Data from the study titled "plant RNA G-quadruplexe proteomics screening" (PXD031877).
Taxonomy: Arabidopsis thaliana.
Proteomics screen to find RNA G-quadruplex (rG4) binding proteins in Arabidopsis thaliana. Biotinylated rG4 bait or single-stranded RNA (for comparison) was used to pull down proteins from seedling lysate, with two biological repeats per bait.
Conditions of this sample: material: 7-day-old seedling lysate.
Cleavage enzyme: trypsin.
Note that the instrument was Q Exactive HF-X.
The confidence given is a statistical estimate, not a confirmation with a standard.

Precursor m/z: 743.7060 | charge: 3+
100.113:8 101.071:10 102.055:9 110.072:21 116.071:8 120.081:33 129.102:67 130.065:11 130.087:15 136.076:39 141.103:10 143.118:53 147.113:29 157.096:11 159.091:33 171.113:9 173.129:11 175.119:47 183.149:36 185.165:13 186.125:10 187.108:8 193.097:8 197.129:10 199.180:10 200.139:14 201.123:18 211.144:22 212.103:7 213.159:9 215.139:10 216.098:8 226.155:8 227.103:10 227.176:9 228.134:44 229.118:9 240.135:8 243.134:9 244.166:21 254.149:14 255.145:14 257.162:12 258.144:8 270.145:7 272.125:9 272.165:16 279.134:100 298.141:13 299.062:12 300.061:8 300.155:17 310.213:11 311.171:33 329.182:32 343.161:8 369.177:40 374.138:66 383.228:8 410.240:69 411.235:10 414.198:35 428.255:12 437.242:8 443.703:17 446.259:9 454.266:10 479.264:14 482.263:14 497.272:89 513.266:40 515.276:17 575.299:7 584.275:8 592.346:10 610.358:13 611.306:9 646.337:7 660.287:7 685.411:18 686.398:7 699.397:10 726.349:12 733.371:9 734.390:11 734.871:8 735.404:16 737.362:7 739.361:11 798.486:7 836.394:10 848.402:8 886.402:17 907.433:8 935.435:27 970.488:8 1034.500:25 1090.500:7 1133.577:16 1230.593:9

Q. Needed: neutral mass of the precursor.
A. From (m/z − 1.00728) × 3 we get 2228.096 Da.

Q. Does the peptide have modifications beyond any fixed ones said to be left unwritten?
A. Yes. The peptide carries the following: carbamidomethylation on the N-terminus and oxidation on M7.

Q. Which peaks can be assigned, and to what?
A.
* 147.113 = y1+ +K
* 446.259 = y4+ +AVE
* 575.299 = y5+ +E
* 646.337 = y6+ +A
* 733.371 = y7+ +S
* 848.402 = y8+ +D
* 935.435 = y9+ +S
* 1034.500 = y10+ +V
* 1133.577 = y11+ +V
* 171.113 = b1+ +(cam)-I
* 300.155 = b2+ +E
* 414.198 = b3+ +N
* 513.266 = b4+ +V
* 739.361 = b6+ +PE
* 886.402 = b7+ +M(ox)
* 129.102 = y1-H2O+
* 130.087 = y1-NH3+
* 258.144 = y2-H2O+
* 428.255 = y4-H2O+
* 737.362 = y14-NH3++
* 143.118 = a1+
* 272.165 = a2+
* 272.125 = internal AEA
* 310.213 = internal PLV
* 311.171 = internal NVP
* 343.161 = internal ENV
* 374.138 = internal PEM(ox)
* 584.275 = internal PEM(ox)PL
* 102.055 = imm E

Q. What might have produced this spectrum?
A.
1. (cam)-IENVPEM(ox)PLVVSDSAEAVEK | 0.90